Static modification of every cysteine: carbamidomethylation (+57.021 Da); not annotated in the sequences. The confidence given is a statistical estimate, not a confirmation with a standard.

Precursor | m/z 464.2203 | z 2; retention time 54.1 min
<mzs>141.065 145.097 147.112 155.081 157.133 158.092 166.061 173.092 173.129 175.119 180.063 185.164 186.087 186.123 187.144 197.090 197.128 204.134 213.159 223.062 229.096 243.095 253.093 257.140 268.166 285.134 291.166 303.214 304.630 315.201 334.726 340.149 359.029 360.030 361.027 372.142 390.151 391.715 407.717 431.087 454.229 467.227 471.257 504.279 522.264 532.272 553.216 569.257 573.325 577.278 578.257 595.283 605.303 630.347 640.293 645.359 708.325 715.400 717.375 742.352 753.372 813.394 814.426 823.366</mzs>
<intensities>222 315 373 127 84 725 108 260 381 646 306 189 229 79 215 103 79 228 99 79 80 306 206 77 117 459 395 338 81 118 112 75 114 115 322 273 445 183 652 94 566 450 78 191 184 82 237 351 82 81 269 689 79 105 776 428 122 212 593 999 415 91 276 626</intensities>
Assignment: NAFQYER - confident
Chemical formula: C41H58N12O13
Precursor mass error: +1.5 ppm
Source protein: Amine oxidase, flavin-containing (Bd2540, Q6MK71)
Protein positions: 185-191
Taxon: Bdellovibrio bacteriovorus
Observed mass: 926.426 Da
Fragment assignments: a2 = 158.092 | y1 = 175.119 | b2 = 186.087 | y3 = 467.227 | y4-H2O = 577.278 | y4-NH3 = 578.257 | y4 = 595.283 | y5 = 742.352 | y6 = 813.394

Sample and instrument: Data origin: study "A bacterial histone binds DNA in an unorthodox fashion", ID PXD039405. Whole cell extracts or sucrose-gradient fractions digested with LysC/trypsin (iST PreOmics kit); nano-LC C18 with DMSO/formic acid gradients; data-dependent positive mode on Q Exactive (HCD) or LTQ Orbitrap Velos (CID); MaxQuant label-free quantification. The peptides come from proteins digested with trypsin. Ions fragmented via HCD.